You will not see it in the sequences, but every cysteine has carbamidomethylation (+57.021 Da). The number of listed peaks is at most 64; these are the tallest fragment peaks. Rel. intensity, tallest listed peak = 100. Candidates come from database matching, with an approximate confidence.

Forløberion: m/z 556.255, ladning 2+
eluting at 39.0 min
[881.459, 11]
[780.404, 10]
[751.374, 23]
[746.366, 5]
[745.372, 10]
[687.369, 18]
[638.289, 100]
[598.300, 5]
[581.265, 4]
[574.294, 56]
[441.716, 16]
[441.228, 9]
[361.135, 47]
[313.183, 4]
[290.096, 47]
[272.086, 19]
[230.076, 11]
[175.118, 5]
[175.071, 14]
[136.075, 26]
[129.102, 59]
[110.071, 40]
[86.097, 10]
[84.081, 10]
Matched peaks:
ion	m/z
y1	175.118
y5	581.265
y6	638.289
y7	751.374
b2	175.071
b3	290.096
b4	361.135
y6-CH4SO	574.294
b3-H2O	272.086
immonium L/I	86.097
Proposed peptide: SSDALGTTM(ox)GR, 99%
Formula: C42H74N14O19S
Calculated mass: 1110.4975 Da
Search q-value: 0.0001
From protein: Flagellin (fliC, Q88ES5)
Protein positions: 21-31
Observed mass: 1110.495 Da

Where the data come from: In terms of species, the sample is from Pseudomonas putida KT2440. Recorded for this sample: strain: PaW85 (KT2440 isogenic); material: whole cells; genotype: rluA deletion; medium: M9 glucose + casamino acids; time: mid-log phase. Digestion was done with trypsin. Data acquired on LTQ Orbitrap XL.